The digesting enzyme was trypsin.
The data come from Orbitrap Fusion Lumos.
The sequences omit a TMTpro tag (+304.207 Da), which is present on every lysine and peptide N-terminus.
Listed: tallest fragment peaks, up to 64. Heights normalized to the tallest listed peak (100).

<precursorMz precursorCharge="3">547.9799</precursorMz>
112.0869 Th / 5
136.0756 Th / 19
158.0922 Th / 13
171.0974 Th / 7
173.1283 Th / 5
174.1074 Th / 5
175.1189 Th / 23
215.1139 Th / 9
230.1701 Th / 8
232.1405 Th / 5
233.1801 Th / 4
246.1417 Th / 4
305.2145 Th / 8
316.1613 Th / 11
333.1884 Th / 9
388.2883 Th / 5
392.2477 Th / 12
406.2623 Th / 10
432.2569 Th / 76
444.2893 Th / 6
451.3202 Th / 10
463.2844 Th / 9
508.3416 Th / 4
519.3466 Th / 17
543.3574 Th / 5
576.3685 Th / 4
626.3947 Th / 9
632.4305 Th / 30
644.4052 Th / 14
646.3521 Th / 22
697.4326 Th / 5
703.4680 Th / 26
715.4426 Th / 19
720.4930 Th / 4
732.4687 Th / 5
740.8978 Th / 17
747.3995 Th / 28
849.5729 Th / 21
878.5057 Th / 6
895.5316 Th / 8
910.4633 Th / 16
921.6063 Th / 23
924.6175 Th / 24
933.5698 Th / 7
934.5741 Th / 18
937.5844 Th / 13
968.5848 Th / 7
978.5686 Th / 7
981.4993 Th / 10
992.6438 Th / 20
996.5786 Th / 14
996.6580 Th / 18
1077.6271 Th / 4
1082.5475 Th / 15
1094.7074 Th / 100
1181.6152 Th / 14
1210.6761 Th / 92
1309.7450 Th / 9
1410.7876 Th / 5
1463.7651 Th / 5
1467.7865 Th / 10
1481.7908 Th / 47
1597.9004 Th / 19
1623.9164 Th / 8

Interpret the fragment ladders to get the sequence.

The precursor m/z of 547.9799 at charge 3+ translates to a neutral mass of 1640.918 Da.

y series, C-terminal end first, starting from the mass of water plus a proton (19.018):
y1 175.1189: +156.1011 = R
y2 232.1405: +57.0216 = G
y3 333.1884: +101.0479 = T
y4 432.2569: +99.0685 = V
y6 646.3521: +214.0952 = a mass that would fit D + V
y7 747.3995: +101.0474 = T
y8 910.4633: +163.0638 = Y
y9 981.4993: +71.0360 = A
y10 1082.5475: +101.0482 = T
y11 1181.6152: +99.0677 = V
End of the y ladder to MH+: 460.31 = R with the terminal +304.21

b series, read from the N-terminus, starting from a proton (1.007):
b(n) 732.4687: +731.4614 = an unassigned stretch
b(n) 895.5316: +163.0629 = Y
b(n) 996.5786: +101.0470 = T
b(n) 1210.6761: +214.0975 = a mass that would fit D + V
b(n) 1309.7450: +99.0689 = V
b(n) 1410.7876: +101.0426 = T
From the last b ion to the whole peptide (MH+ - H2O): 213.13 = a mass that would fit G + R, or N + V

Putting the steps together: RVTAYT<gap 214.0975>VTGR. This is not a full sequence.

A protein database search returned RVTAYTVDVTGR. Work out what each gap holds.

The gap of 214.0975 is VD, calculated 214.095.
Whole peptide: calculated 1640.917 Da, measured 1640.918.

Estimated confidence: firm
Matched peaks: {"1210.6761": "b8", "432.2569": "y4", "747.3995": "y7", "175.1189": "y1", "646.3521": "y6", "715.4426": "b4-NH3", "136.0756": "imm(Y)", "910.4633": "y8", "1082.5475": "y10", "996.5786": "b6", "1181.6152": "y11", "644.4052": "b3-NH3", "158.0922": "y1-NH3", "316.1613": "y3-NH3", "981.4993": "y9", "215.1139": "y2-NH3", "1309.7450": "b9", "333.1884": "y3", "895.5316": "b5", "305.2145": "intact tag", "968.5848": "a6", "978.5686": "b6-H2O", "878.5057": "b5-NH3", "543.3574": "b2-NH3", "732.4687": "b4", "1410.7876": "b10", "232.1405": "y2", "112.0869": "imm(R-NH3)"}